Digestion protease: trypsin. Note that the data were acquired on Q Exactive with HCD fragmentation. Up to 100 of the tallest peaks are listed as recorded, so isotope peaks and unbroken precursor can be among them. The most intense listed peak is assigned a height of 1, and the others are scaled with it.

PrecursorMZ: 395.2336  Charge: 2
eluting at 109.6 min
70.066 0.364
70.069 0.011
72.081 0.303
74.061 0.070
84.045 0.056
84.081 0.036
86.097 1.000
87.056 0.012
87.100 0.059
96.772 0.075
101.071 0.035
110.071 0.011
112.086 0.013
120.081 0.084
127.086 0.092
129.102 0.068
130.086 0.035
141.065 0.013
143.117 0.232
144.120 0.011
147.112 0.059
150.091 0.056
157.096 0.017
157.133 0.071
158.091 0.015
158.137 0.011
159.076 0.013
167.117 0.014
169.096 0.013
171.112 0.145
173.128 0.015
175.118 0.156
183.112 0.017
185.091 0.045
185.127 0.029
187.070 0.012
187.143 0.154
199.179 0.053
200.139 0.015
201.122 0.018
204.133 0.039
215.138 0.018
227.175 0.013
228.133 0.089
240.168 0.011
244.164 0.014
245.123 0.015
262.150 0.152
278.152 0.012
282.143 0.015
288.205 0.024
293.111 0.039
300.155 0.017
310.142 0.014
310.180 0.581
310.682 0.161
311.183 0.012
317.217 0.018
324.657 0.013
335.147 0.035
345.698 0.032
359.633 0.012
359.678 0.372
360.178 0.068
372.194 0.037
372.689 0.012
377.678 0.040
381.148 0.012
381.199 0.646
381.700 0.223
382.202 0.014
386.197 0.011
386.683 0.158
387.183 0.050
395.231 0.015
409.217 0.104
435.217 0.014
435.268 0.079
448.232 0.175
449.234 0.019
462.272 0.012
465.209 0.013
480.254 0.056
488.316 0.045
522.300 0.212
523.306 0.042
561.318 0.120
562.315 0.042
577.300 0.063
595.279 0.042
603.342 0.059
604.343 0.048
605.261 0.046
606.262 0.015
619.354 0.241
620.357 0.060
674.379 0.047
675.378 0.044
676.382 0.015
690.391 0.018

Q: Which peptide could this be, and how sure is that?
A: VAPSFLR
Est. probability: 98%

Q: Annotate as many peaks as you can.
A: 175.118 y1, 288.205 y2, 435.268 y3, 522.300 y4, 619.354 y5, 310.180 y5++, 690.391 y6, 345.698 y6++, 171.112 b2, 158.091 y1-NH3, 143.117 a2, 240.168 a3, 395.231 parent++, 157.096 internal PS-CO, 169.096 internal AP, 185.091 internal PS, 70.066 imm. P, 72.081 imm. V, 86.097 imm. L/I, 112.086 imm. R-NH3, 120.081 imm. F, 87.100 imm. L/I iso1, 144.120 a2 iso1, 310.682 y5++ iso1, 311.183 y5++ iso2, 523.306 y4 iso1, 620.357 y5 iso1

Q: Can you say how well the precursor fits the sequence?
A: -2.3 ppm, based on a calculated m/z of 395.2345.

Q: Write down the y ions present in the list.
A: y1, y2, y3, y4, y5 and y6.